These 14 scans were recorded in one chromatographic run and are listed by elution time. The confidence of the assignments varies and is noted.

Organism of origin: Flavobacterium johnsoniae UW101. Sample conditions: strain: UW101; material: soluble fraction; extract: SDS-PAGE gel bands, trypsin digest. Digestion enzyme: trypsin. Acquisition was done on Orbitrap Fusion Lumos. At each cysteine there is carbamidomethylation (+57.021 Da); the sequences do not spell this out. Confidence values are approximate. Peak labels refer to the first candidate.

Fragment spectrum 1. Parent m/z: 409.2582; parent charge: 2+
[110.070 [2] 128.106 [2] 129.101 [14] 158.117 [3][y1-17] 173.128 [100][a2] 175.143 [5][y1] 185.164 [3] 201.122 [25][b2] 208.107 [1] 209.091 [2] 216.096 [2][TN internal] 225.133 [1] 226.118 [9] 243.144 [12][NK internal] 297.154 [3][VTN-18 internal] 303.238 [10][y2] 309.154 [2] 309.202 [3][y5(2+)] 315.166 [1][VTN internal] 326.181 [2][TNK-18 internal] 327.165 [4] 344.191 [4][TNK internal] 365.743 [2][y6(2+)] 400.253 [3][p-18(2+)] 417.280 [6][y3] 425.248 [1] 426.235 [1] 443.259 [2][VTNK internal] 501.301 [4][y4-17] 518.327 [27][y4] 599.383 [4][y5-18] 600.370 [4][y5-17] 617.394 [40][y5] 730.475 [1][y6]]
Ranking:
  SLVTNKK[Dimethyl], probability 70%
  SLVTNK[Dimethyl]K, probability 20%
These differ only in where the modification sits.

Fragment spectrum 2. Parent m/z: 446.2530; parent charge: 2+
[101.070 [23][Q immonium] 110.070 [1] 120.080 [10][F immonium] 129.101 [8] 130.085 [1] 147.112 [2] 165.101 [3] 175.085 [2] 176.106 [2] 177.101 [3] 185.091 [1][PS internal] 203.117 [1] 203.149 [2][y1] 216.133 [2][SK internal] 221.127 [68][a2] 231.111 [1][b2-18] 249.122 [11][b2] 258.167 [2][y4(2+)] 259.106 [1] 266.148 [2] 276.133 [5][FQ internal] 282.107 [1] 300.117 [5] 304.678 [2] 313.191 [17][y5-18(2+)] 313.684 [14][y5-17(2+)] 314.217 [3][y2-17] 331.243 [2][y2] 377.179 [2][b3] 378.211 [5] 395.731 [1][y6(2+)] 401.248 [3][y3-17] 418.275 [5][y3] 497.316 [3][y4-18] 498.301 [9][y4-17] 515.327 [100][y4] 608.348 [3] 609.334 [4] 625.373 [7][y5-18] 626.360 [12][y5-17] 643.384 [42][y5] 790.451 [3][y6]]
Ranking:
  TFQPSKR[Dimethyl], probability 75%
  TFQPSK[Dimethyl]R, probability 10%
These differ only in where the modification sits.

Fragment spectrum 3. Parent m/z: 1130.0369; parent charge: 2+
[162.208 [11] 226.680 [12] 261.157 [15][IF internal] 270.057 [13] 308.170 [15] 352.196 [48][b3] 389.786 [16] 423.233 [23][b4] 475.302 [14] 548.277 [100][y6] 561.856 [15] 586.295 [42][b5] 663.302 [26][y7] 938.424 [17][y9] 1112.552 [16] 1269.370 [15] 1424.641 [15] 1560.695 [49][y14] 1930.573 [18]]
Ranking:
  LTHAYLHENEIFQN[Deamidated]GATGSR, probability 90%

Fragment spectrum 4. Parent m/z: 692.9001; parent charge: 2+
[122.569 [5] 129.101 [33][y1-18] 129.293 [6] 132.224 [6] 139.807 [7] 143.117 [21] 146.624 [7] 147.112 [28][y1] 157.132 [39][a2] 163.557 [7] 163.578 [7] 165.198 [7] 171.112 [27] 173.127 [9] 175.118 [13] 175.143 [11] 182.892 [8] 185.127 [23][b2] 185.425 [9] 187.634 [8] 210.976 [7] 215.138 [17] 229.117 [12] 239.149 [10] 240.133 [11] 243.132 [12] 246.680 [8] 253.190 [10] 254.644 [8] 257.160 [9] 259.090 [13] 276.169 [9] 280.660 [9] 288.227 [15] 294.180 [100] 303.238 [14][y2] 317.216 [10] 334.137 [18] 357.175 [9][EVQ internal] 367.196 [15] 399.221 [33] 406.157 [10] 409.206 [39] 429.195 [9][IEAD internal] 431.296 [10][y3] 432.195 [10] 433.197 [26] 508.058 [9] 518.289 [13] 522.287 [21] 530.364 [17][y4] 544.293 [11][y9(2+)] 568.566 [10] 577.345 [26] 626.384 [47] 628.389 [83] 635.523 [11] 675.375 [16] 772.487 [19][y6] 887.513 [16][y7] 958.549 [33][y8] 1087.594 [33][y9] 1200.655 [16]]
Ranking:
  ALIEADIEVQK[Dimethyl]K, probability 85%

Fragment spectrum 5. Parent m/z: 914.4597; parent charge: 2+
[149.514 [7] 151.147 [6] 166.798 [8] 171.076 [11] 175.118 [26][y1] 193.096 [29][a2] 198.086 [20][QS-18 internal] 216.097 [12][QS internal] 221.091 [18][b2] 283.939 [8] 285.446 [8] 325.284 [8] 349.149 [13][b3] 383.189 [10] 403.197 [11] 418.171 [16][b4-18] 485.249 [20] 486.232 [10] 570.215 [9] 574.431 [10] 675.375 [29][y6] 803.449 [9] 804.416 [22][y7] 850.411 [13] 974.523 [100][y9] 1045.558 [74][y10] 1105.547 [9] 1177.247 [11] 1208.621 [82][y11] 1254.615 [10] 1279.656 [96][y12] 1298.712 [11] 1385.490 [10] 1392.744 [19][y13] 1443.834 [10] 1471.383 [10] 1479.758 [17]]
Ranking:
  GYQSLAYAGLETGVKDR, probability 99%

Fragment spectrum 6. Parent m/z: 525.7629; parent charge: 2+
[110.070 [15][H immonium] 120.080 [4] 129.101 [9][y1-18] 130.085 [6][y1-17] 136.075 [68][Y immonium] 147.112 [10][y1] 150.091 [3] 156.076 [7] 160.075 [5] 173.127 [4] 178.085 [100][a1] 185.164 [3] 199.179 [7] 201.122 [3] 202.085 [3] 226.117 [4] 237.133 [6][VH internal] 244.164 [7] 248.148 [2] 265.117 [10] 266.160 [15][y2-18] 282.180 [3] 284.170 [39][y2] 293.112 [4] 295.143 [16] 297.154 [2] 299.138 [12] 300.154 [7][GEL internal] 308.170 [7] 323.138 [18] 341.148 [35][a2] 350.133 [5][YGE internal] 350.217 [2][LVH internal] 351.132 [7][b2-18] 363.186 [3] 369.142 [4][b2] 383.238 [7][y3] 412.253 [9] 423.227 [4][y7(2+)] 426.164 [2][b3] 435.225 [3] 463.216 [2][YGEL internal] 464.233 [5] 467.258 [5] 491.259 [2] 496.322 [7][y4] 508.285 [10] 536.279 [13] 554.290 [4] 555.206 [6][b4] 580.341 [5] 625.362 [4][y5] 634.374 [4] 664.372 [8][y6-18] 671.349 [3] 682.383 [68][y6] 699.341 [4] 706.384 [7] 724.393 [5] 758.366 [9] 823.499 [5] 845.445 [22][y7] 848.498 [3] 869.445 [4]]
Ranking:
  [Acetyl]-YYGELVHK, probability 85%

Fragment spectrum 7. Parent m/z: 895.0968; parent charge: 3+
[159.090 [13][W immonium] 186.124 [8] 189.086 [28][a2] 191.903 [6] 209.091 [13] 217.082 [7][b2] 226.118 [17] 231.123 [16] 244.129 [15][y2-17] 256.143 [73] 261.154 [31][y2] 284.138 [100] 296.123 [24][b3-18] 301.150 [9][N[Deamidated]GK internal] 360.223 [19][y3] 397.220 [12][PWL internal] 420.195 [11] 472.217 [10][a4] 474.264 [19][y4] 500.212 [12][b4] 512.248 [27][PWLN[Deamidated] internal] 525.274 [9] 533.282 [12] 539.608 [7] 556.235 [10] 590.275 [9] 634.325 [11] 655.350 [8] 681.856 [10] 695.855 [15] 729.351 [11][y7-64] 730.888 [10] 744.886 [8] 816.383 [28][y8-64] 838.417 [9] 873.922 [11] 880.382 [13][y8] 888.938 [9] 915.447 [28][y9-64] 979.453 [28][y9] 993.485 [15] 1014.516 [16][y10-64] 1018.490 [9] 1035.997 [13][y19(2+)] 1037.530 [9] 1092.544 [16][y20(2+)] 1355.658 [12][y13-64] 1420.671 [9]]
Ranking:
  DTPWLN[Deamidated]GKHTIFGHVVSGM[Oxidation]DNVNK, probability 90%

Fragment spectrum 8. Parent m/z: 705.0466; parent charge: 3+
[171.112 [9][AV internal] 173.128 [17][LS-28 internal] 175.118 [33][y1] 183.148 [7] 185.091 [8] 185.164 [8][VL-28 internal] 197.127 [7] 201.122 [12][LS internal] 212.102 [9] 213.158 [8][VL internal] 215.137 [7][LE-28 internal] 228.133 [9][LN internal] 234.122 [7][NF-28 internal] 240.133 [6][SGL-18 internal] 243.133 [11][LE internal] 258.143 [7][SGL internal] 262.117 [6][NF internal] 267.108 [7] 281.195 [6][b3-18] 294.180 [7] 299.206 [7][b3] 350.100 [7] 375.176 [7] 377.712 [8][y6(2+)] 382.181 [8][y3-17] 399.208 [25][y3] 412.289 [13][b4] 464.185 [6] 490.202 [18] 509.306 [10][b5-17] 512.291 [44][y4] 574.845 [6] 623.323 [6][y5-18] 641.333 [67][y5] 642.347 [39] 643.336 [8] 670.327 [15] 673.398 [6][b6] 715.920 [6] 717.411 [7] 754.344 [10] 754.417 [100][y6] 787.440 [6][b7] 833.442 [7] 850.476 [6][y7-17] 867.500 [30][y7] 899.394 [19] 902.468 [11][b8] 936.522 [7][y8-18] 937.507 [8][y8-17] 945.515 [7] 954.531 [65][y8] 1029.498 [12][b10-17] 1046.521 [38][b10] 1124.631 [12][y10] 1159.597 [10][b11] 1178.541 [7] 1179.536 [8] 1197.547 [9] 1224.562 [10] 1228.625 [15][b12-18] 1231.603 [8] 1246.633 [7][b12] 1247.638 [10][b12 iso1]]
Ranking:
  KAVLNFNDSGLSILEISHR, probability 99%

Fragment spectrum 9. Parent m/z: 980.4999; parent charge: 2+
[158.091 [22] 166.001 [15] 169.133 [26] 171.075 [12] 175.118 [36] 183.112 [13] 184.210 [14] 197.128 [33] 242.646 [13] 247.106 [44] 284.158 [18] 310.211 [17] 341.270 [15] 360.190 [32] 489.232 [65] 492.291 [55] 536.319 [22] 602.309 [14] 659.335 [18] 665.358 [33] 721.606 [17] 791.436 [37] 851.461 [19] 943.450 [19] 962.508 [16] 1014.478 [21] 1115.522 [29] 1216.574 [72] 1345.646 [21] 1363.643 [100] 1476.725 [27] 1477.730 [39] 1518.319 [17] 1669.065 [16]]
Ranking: unknown

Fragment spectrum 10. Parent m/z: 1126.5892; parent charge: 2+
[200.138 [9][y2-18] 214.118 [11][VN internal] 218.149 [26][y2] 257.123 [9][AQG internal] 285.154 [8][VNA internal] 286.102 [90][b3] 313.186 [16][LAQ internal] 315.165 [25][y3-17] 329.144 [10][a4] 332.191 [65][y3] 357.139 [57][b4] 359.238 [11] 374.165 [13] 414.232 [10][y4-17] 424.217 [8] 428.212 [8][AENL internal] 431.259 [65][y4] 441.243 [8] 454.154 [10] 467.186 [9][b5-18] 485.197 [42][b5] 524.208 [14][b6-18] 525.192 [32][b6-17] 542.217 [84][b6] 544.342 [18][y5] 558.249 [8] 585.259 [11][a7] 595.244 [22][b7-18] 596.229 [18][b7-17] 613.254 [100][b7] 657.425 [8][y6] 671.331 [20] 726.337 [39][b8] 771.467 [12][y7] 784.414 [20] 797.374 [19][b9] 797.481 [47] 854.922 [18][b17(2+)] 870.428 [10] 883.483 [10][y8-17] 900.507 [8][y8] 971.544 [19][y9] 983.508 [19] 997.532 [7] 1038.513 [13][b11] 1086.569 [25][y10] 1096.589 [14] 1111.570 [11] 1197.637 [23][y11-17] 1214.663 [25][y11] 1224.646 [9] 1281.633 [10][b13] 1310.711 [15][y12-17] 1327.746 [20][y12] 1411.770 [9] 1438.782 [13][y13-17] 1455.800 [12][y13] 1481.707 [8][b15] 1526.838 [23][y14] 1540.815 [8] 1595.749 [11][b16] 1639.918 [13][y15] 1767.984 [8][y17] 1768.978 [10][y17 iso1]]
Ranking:
  [Delta:H(2)C(2)]-SGDAQGALAQLKDAENLIVNAK, probability 90%

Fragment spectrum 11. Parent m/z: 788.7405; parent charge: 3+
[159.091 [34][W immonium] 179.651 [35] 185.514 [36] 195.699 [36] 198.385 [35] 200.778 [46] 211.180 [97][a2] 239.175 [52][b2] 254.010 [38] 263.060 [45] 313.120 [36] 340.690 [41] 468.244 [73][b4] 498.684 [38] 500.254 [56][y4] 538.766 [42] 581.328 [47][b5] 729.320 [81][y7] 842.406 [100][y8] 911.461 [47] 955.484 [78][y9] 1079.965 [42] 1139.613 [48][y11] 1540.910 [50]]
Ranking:
  [Delta:H(2)C(2)]-VLNDITIDEWAIIIGGDSHTR, probability 40%

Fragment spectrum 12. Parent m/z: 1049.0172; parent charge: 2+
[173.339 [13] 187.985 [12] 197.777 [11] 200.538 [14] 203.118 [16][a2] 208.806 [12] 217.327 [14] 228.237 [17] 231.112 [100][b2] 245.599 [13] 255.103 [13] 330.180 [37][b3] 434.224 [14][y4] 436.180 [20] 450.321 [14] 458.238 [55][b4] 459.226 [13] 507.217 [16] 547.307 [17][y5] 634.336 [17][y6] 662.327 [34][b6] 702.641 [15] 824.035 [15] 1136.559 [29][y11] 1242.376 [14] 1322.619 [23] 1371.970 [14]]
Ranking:
  [Delta:H(2)C(2)]-FGVQFGLWGMSVQSLGTEK, probability 90%

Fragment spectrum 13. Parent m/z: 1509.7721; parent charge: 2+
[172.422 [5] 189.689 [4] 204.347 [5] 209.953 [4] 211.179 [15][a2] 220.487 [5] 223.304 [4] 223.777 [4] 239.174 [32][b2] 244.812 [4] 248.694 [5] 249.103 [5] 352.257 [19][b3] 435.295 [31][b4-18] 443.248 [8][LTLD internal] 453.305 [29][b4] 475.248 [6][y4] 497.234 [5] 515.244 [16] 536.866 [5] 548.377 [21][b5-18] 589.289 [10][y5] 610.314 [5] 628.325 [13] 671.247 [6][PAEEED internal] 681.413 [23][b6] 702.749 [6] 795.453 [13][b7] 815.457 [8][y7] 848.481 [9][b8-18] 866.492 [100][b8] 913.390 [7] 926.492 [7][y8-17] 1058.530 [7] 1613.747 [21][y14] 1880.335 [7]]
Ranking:
  [Delta:H(2)C(2)]-VILTLDNAIPTEVPAEEEDQLLNEAQK, probability 40%

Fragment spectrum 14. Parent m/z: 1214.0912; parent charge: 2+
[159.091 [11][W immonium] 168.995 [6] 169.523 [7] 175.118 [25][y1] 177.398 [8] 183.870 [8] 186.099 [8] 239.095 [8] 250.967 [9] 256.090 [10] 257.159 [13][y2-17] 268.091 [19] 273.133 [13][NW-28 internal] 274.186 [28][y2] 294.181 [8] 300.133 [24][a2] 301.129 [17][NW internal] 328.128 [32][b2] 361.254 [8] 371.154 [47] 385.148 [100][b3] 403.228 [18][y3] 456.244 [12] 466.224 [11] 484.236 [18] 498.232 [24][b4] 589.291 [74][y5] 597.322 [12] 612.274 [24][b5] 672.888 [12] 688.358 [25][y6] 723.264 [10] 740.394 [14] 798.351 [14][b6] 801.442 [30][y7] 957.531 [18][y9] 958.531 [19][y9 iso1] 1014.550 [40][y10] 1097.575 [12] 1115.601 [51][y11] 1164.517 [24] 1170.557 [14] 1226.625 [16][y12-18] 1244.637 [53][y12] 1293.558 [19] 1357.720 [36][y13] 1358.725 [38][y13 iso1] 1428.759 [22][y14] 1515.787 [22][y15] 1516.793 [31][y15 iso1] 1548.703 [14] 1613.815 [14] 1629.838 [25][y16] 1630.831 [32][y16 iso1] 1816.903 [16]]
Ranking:
  [Delta:H(2)C(2)]-DWGLNWNSALETGGVLVGEEVR, probability 85%